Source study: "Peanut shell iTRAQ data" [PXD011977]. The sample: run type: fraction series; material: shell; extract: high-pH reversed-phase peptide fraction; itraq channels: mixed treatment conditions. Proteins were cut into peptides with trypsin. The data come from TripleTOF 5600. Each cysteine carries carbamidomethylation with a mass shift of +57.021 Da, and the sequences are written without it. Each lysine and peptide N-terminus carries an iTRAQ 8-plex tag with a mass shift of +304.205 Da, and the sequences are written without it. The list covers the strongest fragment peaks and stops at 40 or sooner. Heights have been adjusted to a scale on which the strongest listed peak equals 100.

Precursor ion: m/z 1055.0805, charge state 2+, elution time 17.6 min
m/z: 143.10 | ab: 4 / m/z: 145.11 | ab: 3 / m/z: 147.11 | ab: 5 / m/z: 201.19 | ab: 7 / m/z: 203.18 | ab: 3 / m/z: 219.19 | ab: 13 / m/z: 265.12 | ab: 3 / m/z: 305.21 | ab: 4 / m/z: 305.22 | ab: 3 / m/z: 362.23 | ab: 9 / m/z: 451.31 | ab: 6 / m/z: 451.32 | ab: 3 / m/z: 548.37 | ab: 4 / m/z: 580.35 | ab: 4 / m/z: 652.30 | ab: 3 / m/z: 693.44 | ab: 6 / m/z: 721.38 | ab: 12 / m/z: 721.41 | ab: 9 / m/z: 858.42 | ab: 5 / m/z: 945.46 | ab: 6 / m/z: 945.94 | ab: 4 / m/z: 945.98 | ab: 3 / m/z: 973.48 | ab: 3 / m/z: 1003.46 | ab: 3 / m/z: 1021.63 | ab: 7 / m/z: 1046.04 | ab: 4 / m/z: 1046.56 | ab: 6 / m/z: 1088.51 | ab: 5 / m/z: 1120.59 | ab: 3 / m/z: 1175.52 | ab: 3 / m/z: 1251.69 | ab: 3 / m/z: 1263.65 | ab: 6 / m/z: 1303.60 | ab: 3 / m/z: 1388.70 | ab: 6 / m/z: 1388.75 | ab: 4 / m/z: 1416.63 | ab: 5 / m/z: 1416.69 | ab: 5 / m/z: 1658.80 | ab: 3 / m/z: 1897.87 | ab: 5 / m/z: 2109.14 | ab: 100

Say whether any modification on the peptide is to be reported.
Modifications to report: none.

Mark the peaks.
451.32 is y1 +K; 580.35 is y2 +E; 693.44 is y3 +L; 1021.63 is y6 +SQI; 1251.69 is y8 +DD; 1388.75 is y9 +H; 362.23 is b1 +G; 721.38 is b4 +PFD; 973.48 is b6 +HD; 1088.51 is b7 +D; 1175.52 is b8 +S; 1303.60 is b9 +Q; 652.30 is b9 2+; 1416.69 is b10 +I; 1658.80 is b12 +LE; 1388.70 is a10; 1046.04 is parent-H2O 2+; 1046.56 is parent-NH3 2+

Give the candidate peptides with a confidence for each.
1. GPFDHDDSQILEK: very strong, 99%

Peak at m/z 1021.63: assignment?
Peak at m/z 1021.63, assigned y6: the last 6 residues (SQILEK), charge 1+.

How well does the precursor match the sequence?
m/z (calc) = 1055.0573; error = +22.0 ppm.

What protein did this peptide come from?
Protein SIEVE ELEMENT OCCLUSION B (Ahy_B09g097957, A0A444XQB3), residues 20 to 32; it is shared, with other genes numbering 1.